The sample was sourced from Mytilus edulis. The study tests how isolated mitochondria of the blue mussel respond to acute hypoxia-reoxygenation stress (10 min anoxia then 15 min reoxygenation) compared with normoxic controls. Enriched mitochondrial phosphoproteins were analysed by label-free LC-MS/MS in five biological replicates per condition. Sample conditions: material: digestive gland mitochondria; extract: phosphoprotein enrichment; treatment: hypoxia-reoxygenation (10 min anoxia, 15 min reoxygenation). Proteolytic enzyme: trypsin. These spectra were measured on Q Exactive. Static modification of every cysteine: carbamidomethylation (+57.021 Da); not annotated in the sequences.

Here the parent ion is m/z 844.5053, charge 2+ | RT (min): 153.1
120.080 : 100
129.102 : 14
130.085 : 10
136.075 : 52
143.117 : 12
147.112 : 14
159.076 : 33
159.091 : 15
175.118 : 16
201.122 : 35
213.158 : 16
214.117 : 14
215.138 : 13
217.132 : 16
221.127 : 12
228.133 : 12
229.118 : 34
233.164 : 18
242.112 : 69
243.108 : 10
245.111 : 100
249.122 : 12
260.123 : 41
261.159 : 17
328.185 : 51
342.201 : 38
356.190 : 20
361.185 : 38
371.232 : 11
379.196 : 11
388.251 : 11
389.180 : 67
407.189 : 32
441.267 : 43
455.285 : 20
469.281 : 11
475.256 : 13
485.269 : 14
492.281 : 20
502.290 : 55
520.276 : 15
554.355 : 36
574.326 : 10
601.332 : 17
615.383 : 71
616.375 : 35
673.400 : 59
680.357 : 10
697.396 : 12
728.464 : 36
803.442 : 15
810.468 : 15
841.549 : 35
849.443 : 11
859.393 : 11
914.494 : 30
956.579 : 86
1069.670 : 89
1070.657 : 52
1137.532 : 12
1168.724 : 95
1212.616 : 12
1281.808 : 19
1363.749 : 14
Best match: TGTFIVIDIILNQIK - 99%
Modified residues: none
Chemical formula: C79H134N18O22
Monoisotopic mass: 1686.9920 Da
Precursor mass error: +2.4 ppm
Explained intensity: 67%
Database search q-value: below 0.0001
Source protein: Tyrosine-protein phosphatase non-receptor type (MEDL_4107, A0A8S3PZ24)
Location: 530-544
Fragment matches: 147.112 (y1), 388.251 (y3), 502.290 (y4), 615.383 (y5), 728.464 (y6), 841.549 (y7), 956.579 (y8), 1069.670 (y9), 1168.724 (y10), 1281.808 (y11), 159.076 (b2), 260.123 (b3), 407.189 (b4), 520.276 (b5), 129.102 (y1-H2O), 130.085 (y1-NH3), 371.232 (y3-NH3), 485.269 (y4-NH3), 242.112 (b3-H2O), 389.180 (b4-H2O), 601.332 (b6-H2O), 379.196 (a4), 492.281 (a5), 201.122 (int ID-CO), 213.158 (int IV), 221.127 (int TF-CO), 228.133 (int LN), 229.118 (int ID), 233.164 (int FI-CO), 243.108 (int NQ), 249.122 (int TF), 261.159 (int FI), 328.185 (int VID), 342.201 (int IDI), 356.190 (int LNQ), 441.267 (int IVID), 455.285 (int IDII), 120.080 (imm(F))